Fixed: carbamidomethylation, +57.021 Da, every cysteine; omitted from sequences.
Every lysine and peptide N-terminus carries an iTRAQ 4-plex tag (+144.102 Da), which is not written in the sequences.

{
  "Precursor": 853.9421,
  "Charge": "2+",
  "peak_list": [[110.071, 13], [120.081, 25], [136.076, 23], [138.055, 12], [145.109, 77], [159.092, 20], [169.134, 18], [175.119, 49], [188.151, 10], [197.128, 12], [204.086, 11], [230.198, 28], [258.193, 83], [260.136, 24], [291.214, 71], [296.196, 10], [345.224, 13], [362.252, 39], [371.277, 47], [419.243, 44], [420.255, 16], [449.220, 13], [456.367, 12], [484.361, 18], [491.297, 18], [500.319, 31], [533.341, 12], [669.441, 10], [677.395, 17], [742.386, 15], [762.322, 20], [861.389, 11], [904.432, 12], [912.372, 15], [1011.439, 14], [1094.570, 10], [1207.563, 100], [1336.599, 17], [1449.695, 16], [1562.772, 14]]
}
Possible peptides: {"LLEPVVCMSDMLR": 0.99}
Formula: C70[13C]3H127N18[15N]O21S3
Calculated mass: 1705.8687 Da
Explained intensity: 55%
Bonds covered: 7 of 12
Protein: Vacuolar protein sorting-associated protein 4A (Vps4a, Q8VEJ9)
Species: Mus musculus
Residues whose order the peaks leave open: P4-V5, C7-D10, M11-L12
Annotation: y10 = 1207.563, b1 = 258.193, tag ion = 145.109, y1 = 175.119, b2 = 371.277, y3 = 419.243, b3 = 500.319, a1 = 230.198, int(PV-CO) = 169.134, y11 = 1336.599, y12 = 1449.695, y7 = 912.372, y8 = 1011.439, int(PV) = 197.128, int(PVV) = 296.196

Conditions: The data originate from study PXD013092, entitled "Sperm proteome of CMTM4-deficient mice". organism=Mus musculus. Enzyme: trypsin. The spectra were recorded on Q Exactive.